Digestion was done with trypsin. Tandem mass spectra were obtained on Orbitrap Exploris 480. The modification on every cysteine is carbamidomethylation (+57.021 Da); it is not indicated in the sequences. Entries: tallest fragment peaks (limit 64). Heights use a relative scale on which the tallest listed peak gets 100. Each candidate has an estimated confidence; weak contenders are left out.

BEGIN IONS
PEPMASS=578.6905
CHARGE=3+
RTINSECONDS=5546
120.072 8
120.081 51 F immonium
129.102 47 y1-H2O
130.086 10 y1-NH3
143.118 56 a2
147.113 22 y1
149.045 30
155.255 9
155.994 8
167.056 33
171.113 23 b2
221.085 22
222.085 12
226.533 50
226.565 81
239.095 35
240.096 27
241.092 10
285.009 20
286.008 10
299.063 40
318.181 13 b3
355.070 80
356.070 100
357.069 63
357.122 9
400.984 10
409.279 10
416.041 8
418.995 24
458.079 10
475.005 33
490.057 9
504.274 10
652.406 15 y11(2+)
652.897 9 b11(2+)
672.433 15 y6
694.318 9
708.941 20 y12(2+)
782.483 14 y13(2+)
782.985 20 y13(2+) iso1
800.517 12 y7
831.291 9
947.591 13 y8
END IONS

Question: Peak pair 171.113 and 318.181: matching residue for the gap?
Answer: The gap equals 147.068 and corresponds to phenylalanine (F), which has a residue mass of 147.068.

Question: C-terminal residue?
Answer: It is lysine (K).

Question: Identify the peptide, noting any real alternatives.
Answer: {"AVFLKDLFKLEGLLK": 0.99}

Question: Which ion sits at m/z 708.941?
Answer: m/z 708.941, ion y12(2+), the last 12 residues (LKDLFKLEGLLK), charge 2+.

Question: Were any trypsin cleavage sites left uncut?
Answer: Missed sites: 2, after K5 and K9.

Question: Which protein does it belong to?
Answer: Alpha-1,4 glucan phosphorylase (FOMPIDRAFT_1124792, S8FLU7, Fomitopsis schrenkii), residues 544 to 558.